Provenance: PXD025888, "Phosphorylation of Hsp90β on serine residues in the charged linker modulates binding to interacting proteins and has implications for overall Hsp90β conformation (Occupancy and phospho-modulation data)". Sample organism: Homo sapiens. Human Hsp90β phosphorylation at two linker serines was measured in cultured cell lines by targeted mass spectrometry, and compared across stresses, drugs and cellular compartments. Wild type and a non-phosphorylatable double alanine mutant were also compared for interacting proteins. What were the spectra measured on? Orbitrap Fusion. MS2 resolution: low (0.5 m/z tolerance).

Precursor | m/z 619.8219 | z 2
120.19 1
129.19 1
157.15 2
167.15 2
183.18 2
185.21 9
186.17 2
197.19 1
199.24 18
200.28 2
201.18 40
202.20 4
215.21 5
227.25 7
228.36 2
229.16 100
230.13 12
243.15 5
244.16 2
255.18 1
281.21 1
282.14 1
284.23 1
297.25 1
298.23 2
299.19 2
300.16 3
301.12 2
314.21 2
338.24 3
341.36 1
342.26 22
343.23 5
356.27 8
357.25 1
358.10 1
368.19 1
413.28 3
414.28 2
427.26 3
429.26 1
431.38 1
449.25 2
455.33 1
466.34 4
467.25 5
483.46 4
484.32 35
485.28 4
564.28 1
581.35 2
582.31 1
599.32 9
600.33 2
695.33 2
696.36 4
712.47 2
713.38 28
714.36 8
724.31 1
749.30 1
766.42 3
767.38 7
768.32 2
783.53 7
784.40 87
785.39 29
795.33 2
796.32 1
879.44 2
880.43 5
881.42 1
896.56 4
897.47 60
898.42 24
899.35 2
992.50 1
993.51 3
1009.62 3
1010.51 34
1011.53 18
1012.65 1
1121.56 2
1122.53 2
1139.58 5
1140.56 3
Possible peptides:
* VEIIANDQGNR(+10), probability 0.75
* VEILANDQGNR(+10), probability 0.25
Measured neutral mass: 1237.629 Da
Fragment assignments, taking the likeliest candidate:
  185.21 y1
  299.19 y2
  356.27 y3
  484.32 y4
  599.32 y5
  300.16 y5++
  713.38 y6
  784.40 y7
  897.47 y8
  449.25 y8++
  1010.51 y9
  1139.58 y10
  229.16 b2
  342.26 b3
  338.24 y3-H2O
  466.34 y4-H2O
  467.25 y4-NH3
  696.36 y6-NH3
  766.42 y7-H2O
  767.38 y7-NH3
  879.44 y8-H2O
  880.43 y8-NH3
  993.51 y9-NH3
  201.18 a2
  314.21 a3
  427.26 a4
  357.25 y3 M+1
  485.28 y4 M+1
  600.33 y5 M+1
  714.36 y6 M+1
  768.32 y7-NH3 M+1
  785.39 y7 M+1
  881.42 y8-NH3 M+1
  898.42 y8 M+1
  1011.53 y9 M+1
  1140.56 y10 M+1